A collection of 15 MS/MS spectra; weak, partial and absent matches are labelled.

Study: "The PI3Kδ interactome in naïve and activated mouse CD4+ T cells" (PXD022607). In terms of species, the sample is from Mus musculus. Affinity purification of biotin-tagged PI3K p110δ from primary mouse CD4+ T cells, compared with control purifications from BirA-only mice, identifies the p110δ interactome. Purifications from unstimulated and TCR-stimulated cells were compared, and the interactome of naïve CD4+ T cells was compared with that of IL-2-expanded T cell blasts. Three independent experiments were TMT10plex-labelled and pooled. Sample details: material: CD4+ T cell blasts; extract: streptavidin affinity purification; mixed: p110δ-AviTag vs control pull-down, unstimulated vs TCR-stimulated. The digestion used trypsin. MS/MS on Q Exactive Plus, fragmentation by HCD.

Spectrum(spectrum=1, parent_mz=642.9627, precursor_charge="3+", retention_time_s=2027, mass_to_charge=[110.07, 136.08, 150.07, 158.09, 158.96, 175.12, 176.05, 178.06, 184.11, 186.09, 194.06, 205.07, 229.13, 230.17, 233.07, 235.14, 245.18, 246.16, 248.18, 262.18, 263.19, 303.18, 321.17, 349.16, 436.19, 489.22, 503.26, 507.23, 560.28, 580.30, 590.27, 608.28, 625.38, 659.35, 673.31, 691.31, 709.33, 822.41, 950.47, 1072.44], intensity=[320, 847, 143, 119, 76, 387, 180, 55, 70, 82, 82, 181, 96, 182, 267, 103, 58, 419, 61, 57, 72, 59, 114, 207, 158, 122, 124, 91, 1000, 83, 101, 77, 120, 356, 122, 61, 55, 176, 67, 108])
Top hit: not identified

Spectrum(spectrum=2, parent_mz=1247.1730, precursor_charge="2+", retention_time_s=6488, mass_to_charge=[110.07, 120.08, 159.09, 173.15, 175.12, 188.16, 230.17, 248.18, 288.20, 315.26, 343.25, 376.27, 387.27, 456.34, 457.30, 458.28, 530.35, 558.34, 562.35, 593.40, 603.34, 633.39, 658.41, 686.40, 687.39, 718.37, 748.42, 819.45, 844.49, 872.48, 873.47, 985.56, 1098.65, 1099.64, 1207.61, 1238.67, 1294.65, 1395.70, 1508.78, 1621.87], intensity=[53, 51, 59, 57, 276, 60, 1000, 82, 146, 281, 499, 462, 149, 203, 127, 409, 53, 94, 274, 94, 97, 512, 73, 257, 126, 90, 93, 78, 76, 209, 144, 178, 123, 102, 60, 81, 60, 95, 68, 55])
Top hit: no confident match

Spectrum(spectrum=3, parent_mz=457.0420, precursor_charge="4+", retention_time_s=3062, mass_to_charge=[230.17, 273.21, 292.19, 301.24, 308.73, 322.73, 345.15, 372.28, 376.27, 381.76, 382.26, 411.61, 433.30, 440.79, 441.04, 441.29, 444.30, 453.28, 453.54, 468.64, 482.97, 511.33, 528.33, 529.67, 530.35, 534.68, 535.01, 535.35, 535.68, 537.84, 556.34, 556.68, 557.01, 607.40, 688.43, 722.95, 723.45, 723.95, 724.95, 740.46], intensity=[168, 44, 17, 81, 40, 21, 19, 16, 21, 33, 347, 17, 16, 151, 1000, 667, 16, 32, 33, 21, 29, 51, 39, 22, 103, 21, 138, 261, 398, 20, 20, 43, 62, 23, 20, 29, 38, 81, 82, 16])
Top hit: [+229.1629]-GK[+229.1629]FM[+15.9949]K[+229.1629]PGK[+229.1629]
P(correct): 85%
Peak identities: 376.27: y1 | 433.30: y2 | 530.35: y3 | 444.30: y4^2 | 322.73: b2^2 | 441.04: p-CH4SO^4 | 230.17: intact tag | 441.29: p-CH4SO^4 iso1

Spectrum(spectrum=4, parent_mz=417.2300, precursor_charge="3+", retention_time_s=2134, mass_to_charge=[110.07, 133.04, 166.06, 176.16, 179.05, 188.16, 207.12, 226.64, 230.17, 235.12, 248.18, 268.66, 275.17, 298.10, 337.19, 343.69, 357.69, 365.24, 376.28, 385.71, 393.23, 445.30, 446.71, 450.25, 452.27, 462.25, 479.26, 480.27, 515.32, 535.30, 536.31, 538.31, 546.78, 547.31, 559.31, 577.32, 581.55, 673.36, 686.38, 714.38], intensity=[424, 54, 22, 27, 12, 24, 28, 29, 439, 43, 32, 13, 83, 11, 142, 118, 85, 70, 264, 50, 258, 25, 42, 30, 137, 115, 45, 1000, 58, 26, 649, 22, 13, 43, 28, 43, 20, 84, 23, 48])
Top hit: no reliable match

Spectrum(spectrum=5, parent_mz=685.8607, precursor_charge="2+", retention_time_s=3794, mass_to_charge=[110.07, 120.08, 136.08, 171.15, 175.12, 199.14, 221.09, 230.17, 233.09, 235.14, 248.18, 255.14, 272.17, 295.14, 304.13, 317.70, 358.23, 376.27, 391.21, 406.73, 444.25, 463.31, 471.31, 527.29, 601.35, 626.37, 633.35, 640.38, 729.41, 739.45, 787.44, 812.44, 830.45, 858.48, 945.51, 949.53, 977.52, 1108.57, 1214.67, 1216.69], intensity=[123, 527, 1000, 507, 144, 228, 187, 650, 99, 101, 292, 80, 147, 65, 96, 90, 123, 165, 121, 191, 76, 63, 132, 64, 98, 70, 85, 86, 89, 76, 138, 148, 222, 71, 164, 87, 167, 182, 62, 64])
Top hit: no peptide assigned

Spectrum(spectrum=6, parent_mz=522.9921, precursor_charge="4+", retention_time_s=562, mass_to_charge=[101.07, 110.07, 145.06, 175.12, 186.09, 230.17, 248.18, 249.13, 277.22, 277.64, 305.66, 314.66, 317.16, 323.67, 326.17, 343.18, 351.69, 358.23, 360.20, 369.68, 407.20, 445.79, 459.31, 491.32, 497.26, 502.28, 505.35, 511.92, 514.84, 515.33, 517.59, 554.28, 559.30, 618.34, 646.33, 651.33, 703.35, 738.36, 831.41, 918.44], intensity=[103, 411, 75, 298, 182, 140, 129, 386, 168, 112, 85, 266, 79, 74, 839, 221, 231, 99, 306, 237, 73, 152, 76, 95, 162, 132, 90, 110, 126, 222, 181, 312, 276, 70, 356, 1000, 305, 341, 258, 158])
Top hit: no reliable match

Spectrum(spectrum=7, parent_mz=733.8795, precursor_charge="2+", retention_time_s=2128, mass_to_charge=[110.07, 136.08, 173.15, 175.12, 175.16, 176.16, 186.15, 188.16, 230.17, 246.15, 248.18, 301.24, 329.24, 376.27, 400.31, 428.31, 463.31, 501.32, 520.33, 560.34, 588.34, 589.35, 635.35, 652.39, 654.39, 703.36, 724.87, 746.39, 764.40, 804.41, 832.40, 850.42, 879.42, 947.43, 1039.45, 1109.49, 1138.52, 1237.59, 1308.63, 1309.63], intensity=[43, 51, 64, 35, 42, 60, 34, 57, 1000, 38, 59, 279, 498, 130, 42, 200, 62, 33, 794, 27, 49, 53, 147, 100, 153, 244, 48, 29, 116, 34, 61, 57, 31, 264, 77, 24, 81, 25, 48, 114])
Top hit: unknown

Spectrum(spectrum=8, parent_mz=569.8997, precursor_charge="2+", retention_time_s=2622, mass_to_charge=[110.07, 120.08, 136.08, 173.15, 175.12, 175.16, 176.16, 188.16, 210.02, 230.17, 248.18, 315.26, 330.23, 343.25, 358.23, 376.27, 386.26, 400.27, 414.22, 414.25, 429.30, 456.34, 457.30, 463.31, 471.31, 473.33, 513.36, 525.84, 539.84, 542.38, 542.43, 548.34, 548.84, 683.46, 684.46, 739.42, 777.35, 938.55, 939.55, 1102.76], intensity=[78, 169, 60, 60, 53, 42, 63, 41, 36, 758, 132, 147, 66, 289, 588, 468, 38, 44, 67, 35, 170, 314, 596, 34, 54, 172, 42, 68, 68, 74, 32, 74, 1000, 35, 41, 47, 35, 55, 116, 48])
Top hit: not identified

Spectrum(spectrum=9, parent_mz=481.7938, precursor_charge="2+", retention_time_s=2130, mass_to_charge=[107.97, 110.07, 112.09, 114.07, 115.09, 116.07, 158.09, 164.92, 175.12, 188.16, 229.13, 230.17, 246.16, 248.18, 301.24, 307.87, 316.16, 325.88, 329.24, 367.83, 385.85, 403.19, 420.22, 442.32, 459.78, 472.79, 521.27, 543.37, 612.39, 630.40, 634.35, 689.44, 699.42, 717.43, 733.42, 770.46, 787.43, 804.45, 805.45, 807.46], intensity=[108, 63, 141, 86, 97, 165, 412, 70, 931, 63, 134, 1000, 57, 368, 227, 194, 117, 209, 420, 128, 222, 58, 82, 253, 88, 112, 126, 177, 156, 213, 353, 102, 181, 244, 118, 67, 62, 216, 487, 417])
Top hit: [+229.1629]-TVLSSAR
P(correct): 40%
Alternatives: [+229.1629]-VTLSSAR (confidence 15%)
These differ by one swap of neighbours.
Peak identities, assuming the first: 175.12: y1 | 246.16: y2 | 420.22: y4 | 543.37: b3 | 630.40: b4 | 717.43: b5 | 158.09: y1-NH3 | 229.13: y2-NH3 | 316.16: y3-NH3 | 403.19: y4-NH3 | 612.39: b4-H2O | 699.42: b5-H2O | 770.46: b6-H2O | 689.44: a5 | 472.79: p-H2O^2 | 112.09: immonium R-NH3 | 230.17: intact tag

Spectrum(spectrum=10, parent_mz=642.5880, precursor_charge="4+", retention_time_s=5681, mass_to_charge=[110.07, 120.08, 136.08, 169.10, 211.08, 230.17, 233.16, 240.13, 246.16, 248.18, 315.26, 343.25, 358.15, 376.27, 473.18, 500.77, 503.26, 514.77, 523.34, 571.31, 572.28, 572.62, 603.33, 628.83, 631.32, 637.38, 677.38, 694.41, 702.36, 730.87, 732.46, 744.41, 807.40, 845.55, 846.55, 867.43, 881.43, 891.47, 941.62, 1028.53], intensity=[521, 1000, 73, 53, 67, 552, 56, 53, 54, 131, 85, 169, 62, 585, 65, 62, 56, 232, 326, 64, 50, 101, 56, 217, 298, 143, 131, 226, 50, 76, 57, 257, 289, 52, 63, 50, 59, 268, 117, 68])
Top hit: none found

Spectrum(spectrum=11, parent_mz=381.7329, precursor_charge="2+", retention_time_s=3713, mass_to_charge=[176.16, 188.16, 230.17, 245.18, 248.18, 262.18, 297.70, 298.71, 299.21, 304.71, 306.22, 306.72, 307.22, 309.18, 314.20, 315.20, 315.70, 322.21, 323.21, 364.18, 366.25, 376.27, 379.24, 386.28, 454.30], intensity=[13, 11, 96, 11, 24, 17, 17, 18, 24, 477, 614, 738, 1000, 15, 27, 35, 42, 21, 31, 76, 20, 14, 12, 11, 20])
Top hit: unidentified

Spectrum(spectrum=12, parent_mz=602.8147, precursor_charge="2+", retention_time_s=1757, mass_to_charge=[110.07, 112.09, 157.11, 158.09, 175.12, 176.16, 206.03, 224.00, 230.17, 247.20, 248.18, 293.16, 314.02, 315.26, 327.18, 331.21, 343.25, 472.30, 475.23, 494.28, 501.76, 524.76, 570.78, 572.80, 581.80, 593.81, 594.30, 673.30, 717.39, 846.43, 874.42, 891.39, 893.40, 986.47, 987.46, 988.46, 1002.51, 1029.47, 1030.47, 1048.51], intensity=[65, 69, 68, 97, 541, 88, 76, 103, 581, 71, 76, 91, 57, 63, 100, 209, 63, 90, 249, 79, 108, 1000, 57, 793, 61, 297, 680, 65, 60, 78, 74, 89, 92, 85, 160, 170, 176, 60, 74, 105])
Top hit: none found

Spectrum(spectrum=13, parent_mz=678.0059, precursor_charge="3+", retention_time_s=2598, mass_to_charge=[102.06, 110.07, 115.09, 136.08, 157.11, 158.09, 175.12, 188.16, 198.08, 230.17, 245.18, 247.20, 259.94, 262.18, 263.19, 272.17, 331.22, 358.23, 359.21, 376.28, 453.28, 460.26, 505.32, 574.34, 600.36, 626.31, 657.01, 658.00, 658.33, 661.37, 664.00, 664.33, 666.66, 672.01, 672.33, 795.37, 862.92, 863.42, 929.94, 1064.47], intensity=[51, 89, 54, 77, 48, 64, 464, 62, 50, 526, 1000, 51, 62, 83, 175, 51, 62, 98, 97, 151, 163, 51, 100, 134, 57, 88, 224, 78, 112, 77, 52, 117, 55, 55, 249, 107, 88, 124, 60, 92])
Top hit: [+229.1629]-QIEEENREREWER
P(correct): 60%
Peak identities: 175.12: y1 | 358.23: b1 | 600.36: b3 | 157.11: y1-H2O | 158.09: y1-NH3 | 672.01: p-H2O^3 | 672.33: p-NH3^3 | 102.06: immonium E | 230.17: intact tag

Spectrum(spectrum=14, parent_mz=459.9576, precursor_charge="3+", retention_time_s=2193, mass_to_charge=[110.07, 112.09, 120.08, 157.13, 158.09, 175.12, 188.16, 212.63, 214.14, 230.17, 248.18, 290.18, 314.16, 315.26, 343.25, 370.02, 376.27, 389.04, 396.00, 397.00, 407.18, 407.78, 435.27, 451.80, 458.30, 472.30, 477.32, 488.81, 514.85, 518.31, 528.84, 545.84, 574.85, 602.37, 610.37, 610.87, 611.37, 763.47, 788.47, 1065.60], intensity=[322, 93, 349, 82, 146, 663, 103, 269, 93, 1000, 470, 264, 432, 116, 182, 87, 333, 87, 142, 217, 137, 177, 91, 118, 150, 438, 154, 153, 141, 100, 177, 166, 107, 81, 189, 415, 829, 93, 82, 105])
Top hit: [+229.1629]-LNK[+229.1629]ELFR
P(correct): 65%
Peak identities: 175.12: y1 | 435.27: y3 | 518.31: y6^2 | 343.25: b1 | 407.78: b3^2 | 472.30: b4^2 | 528.84: b5^2 | 602.37: b6^2 | 158.09: y1-NH3 | 315.26: a1 | 112.09: immonium R-NH3 | 120.08: immonium F | 230.17: intact tag

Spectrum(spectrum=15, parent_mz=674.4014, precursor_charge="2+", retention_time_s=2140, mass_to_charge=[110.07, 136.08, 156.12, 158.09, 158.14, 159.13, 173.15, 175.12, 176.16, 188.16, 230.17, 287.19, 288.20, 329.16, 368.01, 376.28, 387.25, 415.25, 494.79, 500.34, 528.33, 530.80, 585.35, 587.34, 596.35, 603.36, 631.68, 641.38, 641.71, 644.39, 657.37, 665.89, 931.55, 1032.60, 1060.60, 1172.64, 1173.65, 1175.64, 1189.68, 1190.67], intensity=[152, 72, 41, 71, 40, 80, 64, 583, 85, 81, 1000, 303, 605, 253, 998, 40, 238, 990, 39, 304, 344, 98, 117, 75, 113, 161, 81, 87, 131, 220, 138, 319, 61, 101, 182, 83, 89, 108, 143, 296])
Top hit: [+229.1629]-TK[+229.1629]ENELR
P(correct): 25%
Peak identities: 175.12: y1 | 288.20: y2 | 931.55: b4 | 1060.60: b5 | 530.80: b5^2 | 587.34: b6^2 | 158.09: y1-NH3 | 1032.60: a5 | 665.89: p-NH3^2 | 230.17: intact tag